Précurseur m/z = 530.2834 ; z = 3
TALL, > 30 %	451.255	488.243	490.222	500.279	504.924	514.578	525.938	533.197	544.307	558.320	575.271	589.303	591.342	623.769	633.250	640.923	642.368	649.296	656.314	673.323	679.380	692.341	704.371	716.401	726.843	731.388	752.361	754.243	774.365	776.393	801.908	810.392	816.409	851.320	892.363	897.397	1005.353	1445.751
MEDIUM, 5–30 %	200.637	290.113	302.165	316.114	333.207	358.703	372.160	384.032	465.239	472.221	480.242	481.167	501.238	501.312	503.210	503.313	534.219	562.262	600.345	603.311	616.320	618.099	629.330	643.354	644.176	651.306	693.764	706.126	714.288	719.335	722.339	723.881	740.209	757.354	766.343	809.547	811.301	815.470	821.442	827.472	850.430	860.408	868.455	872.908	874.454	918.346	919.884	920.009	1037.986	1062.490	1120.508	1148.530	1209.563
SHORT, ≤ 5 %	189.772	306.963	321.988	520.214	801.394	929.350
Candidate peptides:
- VKEIVM[+15.9949]VTQGPSER: good, 90%
Modifications: oxidation on M6
Matched intensity: 12%
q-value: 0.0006
Protein: Liprin-beta-2 (PPFIBP2, Q8ND30)
Residues the ladder does not order: V1-M6, Q9-G10, P11-S12, E13-R14
Annotated peaks:
b6++: 358.703
y4+: 488.243
b12++: 643.354
y6+: 673.323
b6+: 716.401
y7-NH3+: 757.354
y7+: 774.365
b7+: 815.470

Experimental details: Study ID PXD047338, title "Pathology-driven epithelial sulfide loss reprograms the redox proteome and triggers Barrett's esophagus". The biological source of the sample is Homo sapiens. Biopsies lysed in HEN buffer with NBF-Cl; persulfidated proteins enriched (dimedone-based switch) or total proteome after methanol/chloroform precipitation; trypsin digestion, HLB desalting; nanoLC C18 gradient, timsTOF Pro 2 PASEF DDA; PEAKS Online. Recorded for this sample: material: esophageal biopsy. The protease here was trypsin. Data acquired on timsTOF Pro 2.